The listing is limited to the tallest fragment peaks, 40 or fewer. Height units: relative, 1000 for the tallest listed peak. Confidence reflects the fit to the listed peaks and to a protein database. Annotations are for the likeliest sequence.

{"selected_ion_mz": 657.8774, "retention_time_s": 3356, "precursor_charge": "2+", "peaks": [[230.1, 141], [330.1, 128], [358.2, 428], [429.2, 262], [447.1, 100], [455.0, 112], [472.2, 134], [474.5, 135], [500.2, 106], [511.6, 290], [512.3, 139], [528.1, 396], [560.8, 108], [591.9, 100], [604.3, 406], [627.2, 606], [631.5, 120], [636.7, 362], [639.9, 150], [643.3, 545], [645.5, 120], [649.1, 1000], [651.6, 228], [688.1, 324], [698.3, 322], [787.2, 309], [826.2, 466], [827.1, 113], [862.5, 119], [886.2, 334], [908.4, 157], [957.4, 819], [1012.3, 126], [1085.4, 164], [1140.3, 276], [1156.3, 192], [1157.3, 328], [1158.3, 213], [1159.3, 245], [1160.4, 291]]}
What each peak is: 688.1 is y5 | 787.2 is y6 | 886.2 is y7 | 957.4 is y8 | 358.2 is b1 | 429.2 is b2 | 528.1 is b3 | 627.2 is b4 | 698.3 is b5 | 826.2 is b6 | 1012.3 is b7 | 1140.3 is b8 | 330.1 is a1 | 500.2 is a3 | 649.1 is prec-H2O++ | 827.1 is b6 M+1
Leading candidate: (+229.16)-QAVVAQWQR
Assignment confidence: high, 99%
Could also be: none in contention
Formula: C56[13C]4H96N17[15N]O15
Monoisotopic mass: 1313.7407 Da
Intensity explained: 55%
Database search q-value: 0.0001
Organism: Mus musculus
Measured neutral mass: 1313.740 Da
Residues whose order the peaks leave open: none

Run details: The origin of the sample is Mus musculus. Proteolysis: trypsin. These are CID spectra. Expect fragment mass errors of up to 0.5 m/z.